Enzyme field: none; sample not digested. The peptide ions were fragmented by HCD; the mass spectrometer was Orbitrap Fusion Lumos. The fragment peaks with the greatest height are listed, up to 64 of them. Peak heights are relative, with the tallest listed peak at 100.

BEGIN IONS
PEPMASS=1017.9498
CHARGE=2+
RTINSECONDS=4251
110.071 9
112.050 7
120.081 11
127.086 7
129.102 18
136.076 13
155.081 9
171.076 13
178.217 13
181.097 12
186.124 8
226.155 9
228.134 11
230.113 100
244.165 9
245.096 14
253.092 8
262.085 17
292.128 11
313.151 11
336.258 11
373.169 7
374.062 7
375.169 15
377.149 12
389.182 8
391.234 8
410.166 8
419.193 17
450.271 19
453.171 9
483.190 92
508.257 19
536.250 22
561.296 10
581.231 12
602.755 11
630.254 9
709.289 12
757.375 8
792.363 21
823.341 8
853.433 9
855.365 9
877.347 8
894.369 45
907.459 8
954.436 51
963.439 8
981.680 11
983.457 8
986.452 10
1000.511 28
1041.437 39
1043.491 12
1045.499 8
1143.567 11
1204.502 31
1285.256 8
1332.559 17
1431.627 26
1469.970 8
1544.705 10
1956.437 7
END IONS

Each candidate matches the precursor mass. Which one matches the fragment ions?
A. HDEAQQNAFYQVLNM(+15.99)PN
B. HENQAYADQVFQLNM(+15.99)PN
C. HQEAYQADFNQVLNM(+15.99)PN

A, peptide HDEAQQNAFYQVLNM(+15.99)PN. Ion types: b and y; matched: 13 for A, 4 for B and 7 for C.

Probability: 99%
Peaks accounted for: 110.071 (Imm-H), 120.081 (Imm-F), 136.076 (Imm-Y), 230.113 (y2), 253.092 (b2), 313.151 (y3-CH4SO), 375.169 (internal LNM(+15.99)), 377.149 (y3), 453.171 (b4), 581.231 (b5), 602.755 (b10++), 709.289 (b6), 877.347 (b8-NH3), 894.369 (b8), 1041.437 (b9), 1204.502 (b10), 1332.559 (b11), 1431.627 (b12), 1544.705 (b13)